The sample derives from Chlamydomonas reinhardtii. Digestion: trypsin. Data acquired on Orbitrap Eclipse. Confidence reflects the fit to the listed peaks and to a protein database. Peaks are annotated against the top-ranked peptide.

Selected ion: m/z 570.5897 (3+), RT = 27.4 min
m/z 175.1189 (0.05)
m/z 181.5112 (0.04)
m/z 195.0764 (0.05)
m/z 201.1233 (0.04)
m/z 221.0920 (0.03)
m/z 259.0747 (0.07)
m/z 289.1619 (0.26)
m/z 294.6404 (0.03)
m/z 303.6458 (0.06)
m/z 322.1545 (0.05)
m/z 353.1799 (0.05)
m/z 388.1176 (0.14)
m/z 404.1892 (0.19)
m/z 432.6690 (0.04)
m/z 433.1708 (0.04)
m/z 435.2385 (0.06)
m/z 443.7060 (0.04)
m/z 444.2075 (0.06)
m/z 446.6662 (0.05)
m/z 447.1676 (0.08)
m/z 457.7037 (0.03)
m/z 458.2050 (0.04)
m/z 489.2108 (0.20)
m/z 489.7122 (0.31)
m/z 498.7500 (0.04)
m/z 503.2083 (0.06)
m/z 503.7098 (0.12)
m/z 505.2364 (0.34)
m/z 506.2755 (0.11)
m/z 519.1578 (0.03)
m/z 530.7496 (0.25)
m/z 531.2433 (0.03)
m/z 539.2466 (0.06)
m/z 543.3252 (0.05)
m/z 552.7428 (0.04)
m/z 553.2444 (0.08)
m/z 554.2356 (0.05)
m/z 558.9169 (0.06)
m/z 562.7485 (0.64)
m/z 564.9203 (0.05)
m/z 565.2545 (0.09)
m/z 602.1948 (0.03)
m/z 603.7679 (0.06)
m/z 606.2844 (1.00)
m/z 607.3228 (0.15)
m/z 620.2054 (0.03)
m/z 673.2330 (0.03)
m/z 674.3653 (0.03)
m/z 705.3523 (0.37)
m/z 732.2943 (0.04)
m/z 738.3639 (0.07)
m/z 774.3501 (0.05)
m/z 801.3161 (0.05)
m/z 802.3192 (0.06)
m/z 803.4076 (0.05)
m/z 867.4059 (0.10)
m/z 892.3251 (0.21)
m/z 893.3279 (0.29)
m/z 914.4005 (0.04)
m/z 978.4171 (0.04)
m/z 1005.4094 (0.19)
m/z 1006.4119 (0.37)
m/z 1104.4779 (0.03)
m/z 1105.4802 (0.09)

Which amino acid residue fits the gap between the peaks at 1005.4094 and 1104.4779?
Taking the difference yields 99.0685, in agreement with valine (V), residue mass 99.0684.

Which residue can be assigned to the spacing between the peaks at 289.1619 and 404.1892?
The difference is 115.0273, which corresponds to aspartate (D), residue mass 115.0269.

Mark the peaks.
175.1189 y1+ +R | 289.1619 y3+ +GG | 404.1892 y4+ +D | 505.2364 y5+ +T | 606.2844 y6+ +T | 303.6458 y6++ | 705.3523 y7+ +V | 353.1799 y7++ | 221.0920 b2+ +YG | 732.2943 b7+ | 892.3251 b8+ +C(cam) | 446.6662 b8++ | 1005.4094 b9+ +I | 503.2083 b9++ | 1104.4779 b10+ +V | 552.7428 b10++ | 294.6404 y6-H2O++ | 201.1233 internal-VT

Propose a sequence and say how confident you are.
#1 YGSAHTDC(cam)IVTTDGGR 99%